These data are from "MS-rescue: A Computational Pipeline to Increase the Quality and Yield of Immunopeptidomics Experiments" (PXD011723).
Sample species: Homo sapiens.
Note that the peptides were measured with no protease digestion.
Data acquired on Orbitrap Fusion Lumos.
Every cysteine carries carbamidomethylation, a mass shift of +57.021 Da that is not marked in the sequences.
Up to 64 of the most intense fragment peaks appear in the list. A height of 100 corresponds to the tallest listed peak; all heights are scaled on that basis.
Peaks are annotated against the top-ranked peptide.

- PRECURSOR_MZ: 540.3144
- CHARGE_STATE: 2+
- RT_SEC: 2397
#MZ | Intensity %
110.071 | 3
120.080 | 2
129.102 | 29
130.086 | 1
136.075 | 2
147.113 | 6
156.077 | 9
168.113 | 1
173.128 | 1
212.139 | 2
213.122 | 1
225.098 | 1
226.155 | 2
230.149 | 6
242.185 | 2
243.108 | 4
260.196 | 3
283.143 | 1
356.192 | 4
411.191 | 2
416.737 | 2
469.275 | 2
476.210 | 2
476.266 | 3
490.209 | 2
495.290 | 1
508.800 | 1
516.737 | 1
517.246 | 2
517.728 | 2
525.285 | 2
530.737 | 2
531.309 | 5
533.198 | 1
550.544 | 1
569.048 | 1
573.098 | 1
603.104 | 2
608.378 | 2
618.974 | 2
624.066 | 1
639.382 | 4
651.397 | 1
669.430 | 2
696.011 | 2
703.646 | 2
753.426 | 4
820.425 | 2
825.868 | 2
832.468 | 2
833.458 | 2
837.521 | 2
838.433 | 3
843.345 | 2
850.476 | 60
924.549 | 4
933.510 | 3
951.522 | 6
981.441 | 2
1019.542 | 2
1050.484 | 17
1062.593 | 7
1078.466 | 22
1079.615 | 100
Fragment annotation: 156.08 y1 +H, 243.11 y2 +S, 356.19 y3 +L, 469.28 y4 +I, 639.38 y6 +GL, 753.43 y7 +N, 850.48 y8 +P, 951.52 y9 +T, 476.27 y9++, 230.15 b2 +KT, 837.52 b8, 924.55 b9 +S, 225.10 y2-H2O, 832.47 y8-H2O, 416.74 y8-H2O++, 933.51 y9-H2O, 212.14 b2-H2O, 213.12 b2-NH3, 531.31 p-H2O++, 1079.62 p, 495.29 internal PNGLI, 608.38 internal PNGLIL, 110.07 Imm-H
Call: KTPNGLILSH
Confidence: 99%
Other contenders: nothing close
Elemental formula: C48H82N14O14; Theoretical neutral mass: 1078.6135 Da; Precursor mass error: +0.7 ppm; Matched intensity: 62%; Protein: Ribosome production factor 1 (RPF1, Q9H9Y2); Protein's organism: Homo sapiens; Observed mass: 1078.614 Da